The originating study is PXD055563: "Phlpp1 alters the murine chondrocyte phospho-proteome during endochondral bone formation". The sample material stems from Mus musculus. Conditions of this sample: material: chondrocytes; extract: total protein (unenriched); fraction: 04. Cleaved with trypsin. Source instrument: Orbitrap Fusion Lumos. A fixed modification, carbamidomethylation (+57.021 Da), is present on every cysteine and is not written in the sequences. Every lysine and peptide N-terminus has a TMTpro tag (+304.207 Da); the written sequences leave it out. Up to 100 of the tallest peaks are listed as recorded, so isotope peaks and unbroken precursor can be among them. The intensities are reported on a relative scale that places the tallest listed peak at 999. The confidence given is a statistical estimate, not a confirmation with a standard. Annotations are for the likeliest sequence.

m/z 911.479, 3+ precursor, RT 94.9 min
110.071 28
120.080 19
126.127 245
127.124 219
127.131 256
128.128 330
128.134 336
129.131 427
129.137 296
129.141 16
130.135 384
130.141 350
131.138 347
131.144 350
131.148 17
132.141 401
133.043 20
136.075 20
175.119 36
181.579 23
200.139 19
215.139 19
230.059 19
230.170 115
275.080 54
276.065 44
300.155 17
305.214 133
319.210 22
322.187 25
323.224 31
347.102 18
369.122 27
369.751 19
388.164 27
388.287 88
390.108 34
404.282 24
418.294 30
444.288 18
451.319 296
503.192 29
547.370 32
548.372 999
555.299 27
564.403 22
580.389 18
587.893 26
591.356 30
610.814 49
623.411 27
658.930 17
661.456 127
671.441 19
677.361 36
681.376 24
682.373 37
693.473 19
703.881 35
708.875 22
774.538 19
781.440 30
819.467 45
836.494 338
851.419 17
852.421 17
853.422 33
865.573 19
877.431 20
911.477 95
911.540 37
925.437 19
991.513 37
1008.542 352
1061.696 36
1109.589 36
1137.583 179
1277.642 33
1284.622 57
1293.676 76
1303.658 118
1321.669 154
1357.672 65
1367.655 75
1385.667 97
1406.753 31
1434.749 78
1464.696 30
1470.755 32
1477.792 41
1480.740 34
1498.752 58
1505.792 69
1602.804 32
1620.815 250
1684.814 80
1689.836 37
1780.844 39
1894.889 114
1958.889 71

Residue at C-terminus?
Lysine [K].

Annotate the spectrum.
- y1, 451.319
- y2, 548.372
- y3, 661.456
- y4, 774.538
- b4, 836.494
- b6, 1008.542
- b7, 1137.583
- b8, 1284.622
- b9, 1385.667
- b10, 1498.752
- b12, 1684.814
- b14, 1958.889
- b2-NH3, 591.356
- b4-NH3, 819.467
- b6-NH3, 991.513
- b9-CH4SO, 1321.669
- b9-H2O, 1367.655
- b10-CH4SO, 1434.749
- b10-H2O, 1480.740
- b11-CH4SO, 1505.792
- b12-CH4SO, 1620.815
- b13-CH4SO, 1780.844
- b14-CH4SO, 1894.889
- a2, 580.389
- a3, 693.473
- a7, 1109.589
- a9, 1357.672
- a10, 1470.755
- p+++, 911.477
- TL internal, 215.139
- CN internal, 275.080
- DC internal, 276.065
- LAD internal, 300.155
- ADC internal, 347.102
- CNL internal, 388.164
- DCN internal, 390.108
- DCNL internal, 503.192
- imm(F), 120.080
- imm(C(cam)), 133.043
- whole tag, 305.214
- tag reporter, 126.127
- tag reporter, 127.124
- tag reporter, 127.131
- tag reporter, 128.128
- tag reporter, 128.134
- tag reporter, 129.131
- tag reporter, 129.137
- tag reporter, 129.141
- tag reporter, 130.135
- tag reporter, 130.141
- tag reporter, 131.138
- tag reporter, 131.144
- tag reporter, 131.148
- tag reporter, 132.141

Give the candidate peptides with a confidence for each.
RFLDGDEM[+15.9949]TLADCNLLPK
ID confidence: very high, 99%
Alternatives: none close

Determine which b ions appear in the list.
b4, b6, b7, b8, b9, b10, b12 and b14.